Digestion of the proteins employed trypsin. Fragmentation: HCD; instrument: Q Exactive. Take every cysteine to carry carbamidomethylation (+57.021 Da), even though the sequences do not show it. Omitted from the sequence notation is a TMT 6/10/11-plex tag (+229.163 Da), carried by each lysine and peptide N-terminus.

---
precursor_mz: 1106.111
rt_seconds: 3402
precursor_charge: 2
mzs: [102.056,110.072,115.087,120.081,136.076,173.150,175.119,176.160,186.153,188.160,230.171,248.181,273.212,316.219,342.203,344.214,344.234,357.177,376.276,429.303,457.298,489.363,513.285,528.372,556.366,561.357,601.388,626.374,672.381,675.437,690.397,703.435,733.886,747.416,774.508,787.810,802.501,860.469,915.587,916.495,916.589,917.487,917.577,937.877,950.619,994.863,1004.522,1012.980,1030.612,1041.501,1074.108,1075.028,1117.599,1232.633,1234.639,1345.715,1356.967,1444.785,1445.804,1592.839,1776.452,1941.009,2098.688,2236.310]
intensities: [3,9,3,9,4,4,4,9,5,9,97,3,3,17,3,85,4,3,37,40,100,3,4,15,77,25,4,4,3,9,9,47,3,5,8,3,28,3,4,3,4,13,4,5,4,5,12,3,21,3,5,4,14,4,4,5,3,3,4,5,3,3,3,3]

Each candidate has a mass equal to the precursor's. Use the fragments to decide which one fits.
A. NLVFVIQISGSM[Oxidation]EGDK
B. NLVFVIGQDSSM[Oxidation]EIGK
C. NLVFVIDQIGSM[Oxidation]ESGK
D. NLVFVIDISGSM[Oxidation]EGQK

NLVFVIDISGSM[Oxidation]EGQK, listed as D. Match counts for b and y ions: 7 for A, 8 for B, 8 for C and 10 for D.

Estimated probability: 99%
Annotation:
* 102.056 = imm. E
* 120.081 = imm. F
* 230.171 = intact tag
* 316.219 = a1+
* 342.203 = int IDI
* 344.214 = b1+
* 376.276 = y1+
* 429.303 = a2+
* 457.298 = b2+
* 528.372 = a3+
* 556.366 = b3+
* 561.357 = y3+
* 675.437 = a4+
* 690.397 = y4+
* 703.435 = b4+
* 774.508 = a5+
* 802.501 = b5+
* 860.469 = y6-CH4SO+
* 915.587 = b6+
* 916.589 = b6+ 13C
* 917.487 = y7-CH4SO+
* 1004.522 = y8-CH4SO+
* 1030.612 = b7+
* 1074.108 = prec-CH4SO++
* 1117.599 = y9-CH4SO+
* 1232.633 = y10-CH4SO+
* 1345.715 = y11-CH4SO+
* 1444.785 = y12-CH4SO+